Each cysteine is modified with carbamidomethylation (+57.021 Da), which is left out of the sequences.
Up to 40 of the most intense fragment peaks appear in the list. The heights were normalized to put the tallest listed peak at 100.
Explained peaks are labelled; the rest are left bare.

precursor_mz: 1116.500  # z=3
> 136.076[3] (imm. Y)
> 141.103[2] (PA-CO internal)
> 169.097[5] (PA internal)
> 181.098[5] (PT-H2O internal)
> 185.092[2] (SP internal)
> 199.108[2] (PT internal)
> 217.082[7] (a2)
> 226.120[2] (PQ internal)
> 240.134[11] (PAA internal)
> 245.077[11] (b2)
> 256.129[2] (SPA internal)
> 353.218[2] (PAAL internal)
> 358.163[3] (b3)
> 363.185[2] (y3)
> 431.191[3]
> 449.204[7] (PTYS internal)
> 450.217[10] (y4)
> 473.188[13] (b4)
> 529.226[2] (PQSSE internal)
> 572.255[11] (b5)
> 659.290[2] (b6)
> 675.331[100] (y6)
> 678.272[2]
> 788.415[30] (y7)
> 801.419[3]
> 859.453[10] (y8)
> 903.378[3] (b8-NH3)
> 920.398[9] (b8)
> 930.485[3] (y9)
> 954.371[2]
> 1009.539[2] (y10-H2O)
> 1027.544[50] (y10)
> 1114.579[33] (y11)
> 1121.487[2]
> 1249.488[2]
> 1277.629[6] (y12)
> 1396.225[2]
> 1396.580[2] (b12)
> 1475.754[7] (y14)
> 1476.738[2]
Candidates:
- DELDVSNFAEEFTEMDPTYSPAALPQSSEK [0.99]
Modified residues: none
Molecular formula: C145H215N33O56S
Matched intensity: 95%
Cleavages seen: 17 of 29
Taxon: Homo sapiens
Residues the ladder does not order: D1-E2, N7-F8, A9-F12, T13-D16, P17-T18, P25-Q26, S28-K30

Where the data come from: The biological source of the sample is Homo sapiens. Proteolysis: trypsin. Precursor fragmentation: HCD.